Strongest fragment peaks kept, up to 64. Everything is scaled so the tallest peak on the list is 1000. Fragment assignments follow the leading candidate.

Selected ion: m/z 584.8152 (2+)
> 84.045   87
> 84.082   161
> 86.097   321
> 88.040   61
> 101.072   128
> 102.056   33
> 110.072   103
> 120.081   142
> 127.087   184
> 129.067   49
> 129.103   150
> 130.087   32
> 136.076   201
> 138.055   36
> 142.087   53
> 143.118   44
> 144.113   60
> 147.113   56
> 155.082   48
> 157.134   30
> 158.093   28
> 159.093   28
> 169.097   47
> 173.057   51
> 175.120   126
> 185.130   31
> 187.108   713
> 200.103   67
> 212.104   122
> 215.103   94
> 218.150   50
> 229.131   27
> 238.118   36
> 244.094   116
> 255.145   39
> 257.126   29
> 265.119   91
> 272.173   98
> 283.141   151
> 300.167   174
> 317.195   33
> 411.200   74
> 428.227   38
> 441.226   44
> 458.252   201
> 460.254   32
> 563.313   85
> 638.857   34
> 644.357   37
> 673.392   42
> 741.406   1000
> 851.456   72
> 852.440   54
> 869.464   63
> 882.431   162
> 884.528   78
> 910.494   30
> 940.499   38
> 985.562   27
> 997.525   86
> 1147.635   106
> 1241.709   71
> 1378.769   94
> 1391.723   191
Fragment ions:
mz,ion
175.120,y1
458.252,y3
644.357,y5
741.406,y6
869.464,y7
940.499,y8
997.525,y9
229.131,b2
300.167,b3
428.227,b4
158.093,y1-NH3
441.226,y3-NH3
851.456,y7-H2O
852.440,y7-NH3
212.104,b2-NH3
283.141,b3-NH3
411.200,b4-NH3
144.113,a1
272.173,a3
257.126,int. GAQ
84.045,imm. Q-NH3
101.072,imm. Q
159.093,imm. W
Ranking:
* K(carb)GAQPSVPWR, likely
* (carb)-KGAQPSVPWR, long shot
The peaks do not settle the modification site.
Measured neutral mass: 1167.616 Da

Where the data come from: Sample organism: Enterobacter cloacae. The sample: strain: ATCC 23355; material: cell lysate; extract: streptavidin enrichment of click-labelled proteins. Digestion of the proteins employed trypsin. Instrument: Q Exactive Plus. Note that fragments of known charge are reported as if singly charged.